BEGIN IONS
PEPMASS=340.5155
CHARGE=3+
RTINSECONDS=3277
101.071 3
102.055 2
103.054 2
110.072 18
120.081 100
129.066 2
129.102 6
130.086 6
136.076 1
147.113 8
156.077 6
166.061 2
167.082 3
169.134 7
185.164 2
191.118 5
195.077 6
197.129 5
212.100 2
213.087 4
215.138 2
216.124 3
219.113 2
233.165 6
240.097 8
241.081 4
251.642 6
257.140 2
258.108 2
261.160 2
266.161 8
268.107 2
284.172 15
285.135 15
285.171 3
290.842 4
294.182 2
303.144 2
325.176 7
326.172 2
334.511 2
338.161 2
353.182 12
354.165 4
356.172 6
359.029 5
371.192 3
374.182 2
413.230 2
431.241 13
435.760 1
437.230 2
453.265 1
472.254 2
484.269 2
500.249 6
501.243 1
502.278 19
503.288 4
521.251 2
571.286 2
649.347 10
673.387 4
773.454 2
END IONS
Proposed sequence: QELFAFHK, confident
Theoretical neutral mass: 1018.5236 Da
Precursor mass error: +1.0 ppm
Intensity explained: 78%
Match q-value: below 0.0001
Source protein: Lethal(2) giant larvae protein homolog 1 (Llgl1, Q80Y17)
Protein positions: 20-27
Organism: Mus musculus
Stretches of unproven order: Q1-E2
Peak annotations: 101.071 (a1+) | 102.055 (immonium E) | 110.072 (immonium H) | 120.081 (immonium F) | 129.102 (y1-H2O+) | 130.086 (y1-NH3+) | 147.113 (y1+) | 191.118 (FA-CO internal) | 216.124 (y3++) | 219.113 (FA internal) | 233.165 (LF-CO internal) | 240.097 (b2-H2O+) | 241.081 (b2-NH3+) | 251.642 (y4++) | 257.140 (FH-CO internal) | 258.108 (b2+) | 261.160 (LF internal) | 266.161 (y2-H2O+) | 284.172 (y2+) | 285.135 (FH internal) | 325.176 (y5++) | 334.511 (p-H2O+++) | 353.182 (b3-H2O+) | 354.165 (b3-NH3+) | 356.172 (AFH internal) | 371.192 (b3+) | 413.230 (y3-H2O+) | 431.241 (y3+) | 484.269 (y4-H2O+) | 500.249 (b4-H2O+) | 502.278 (y4+) | 571.286 (b5-H2O+) | 649.347 (y5+)

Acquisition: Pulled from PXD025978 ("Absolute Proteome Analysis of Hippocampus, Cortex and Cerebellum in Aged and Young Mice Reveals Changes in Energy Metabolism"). organism=Mus musculus. Conditions of this sample: strain: C57BL/10J; extract: SDS lysate, MED FASP LysC and trypsin digest. Proteins were cut into peptides with trypsin. For these measurements the instrument was Q Exactive HF and fragmentation was done by HCD.